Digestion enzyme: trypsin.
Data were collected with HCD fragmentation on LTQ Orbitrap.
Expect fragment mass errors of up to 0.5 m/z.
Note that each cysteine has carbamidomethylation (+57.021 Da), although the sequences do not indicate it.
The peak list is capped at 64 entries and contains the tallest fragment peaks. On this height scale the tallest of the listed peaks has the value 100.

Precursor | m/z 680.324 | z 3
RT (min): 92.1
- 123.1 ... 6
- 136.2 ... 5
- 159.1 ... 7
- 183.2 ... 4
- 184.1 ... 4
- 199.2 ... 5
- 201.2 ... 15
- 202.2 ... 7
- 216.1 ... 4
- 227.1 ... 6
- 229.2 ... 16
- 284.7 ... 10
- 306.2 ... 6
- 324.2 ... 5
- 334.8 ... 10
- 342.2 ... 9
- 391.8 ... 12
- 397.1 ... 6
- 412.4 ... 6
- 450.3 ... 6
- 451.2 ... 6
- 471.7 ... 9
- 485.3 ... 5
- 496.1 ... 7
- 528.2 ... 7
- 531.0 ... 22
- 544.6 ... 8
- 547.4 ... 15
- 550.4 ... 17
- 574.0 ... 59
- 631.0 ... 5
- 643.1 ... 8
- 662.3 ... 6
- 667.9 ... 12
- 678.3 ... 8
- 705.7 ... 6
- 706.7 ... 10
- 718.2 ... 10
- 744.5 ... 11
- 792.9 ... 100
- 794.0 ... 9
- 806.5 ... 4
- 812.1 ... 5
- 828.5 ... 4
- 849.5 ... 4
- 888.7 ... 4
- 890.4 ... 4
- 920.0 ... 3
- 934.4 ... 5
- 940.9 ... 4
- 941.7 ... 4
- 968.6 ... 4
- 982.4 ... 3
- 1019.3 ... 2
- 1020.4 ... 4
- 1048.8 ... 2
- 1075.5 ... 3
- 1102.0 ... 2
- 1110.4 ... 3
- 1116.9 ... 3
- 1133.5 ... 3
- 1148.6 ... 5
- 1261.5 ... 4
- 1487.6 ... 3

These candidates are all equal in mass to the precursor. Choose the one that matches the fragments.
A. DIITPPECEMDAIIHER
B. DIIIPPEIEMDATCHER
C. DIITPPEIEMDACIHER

Final answer: B, DIIIPPEIEMDATCHER. Totals of matched b and y ions: 4 for A, 12 for B and 4 for C.

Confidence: 0.99
Peak labels: 1019.3 -> y8 | 1148.6 -> y9 | 1261.5 -> y10 | 1487.6 -> y12 | 744.5 -> y12^2+ | 792.9 -> y13^2+ | 849.5 -> y14^2+ | 229.2 -> b2 | 342.2 -> b3 | 1020.4 -> b9 | 324.2 -> b3-H2O | 1133.5 -> b10-H2O | 201.2 -> a2